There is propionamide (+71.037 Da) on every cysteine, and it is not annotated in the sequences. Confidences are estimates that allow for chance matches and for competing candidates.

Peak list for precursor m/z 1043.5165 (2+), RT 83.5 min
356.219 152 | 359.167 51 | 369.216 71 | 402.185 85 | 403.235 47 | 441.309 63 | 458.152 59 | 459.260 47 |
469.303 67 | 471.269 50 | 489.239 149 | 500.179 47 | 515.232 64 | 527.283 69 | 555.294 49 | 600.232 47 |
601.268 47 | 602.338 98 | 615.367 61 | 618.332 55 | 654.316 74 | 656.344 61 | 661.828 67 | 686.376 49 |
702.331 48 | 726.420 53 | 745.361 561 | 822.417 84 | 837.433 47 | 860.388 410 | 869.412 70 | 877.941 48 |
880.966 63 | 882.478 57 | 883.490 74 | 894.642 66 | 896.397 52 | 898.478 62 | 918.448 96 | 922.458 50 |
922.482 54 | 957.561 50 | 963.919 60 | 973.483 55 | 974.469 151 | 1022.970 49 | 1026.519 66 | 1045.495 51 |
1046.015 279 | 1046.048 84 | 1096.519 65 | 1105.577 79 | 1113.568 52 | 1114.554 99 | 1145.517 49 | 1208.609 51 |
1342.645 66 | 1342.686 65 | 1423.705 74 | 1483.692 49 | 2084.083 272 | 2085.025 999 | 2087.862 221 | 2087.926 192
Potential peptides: {"IELLCQDQVLDPNMDLR": "90%"}
Mods: only the fixed ones
Error: -2.4 ppm
Matched intensity: 24%
Backbone bonds with an ion: 7 of 16
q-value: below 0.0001
Protein's organism: Homo sapiens
Observed mass: 2085.018 Da
Order taken from the database: I1-E2, C5-V9, P12-M14, D15-R17
Marked peaks:
mz,ion
403.235,y3
745.361,y6
860.388,y7
973.483,y8
922.458,y15++
356.219,b3
469.303,b4
1113.568,b9
869.412,b7-NH3
1096.519,b9-NH3
441.309,a4

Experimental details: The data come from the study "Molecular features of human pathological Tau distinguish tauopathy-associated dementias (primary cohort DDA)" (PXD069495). Organism(s): Homo sapiens. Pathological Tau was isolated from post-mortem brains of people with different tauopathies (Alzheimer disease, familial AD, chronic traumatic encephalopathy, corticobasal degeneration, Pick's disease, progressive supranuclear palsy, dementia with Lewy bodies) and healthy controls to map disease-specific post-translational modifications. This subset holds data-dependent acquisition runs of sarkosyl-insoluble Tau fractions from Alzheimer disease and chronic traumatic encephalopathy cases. Sample details: material: cerebral cortex; clinical group: Alzheimer disease; extract: sarkosyl-insoluble fraction. Digestion enzyme: trypsin. The instrument was timsTOF Pro.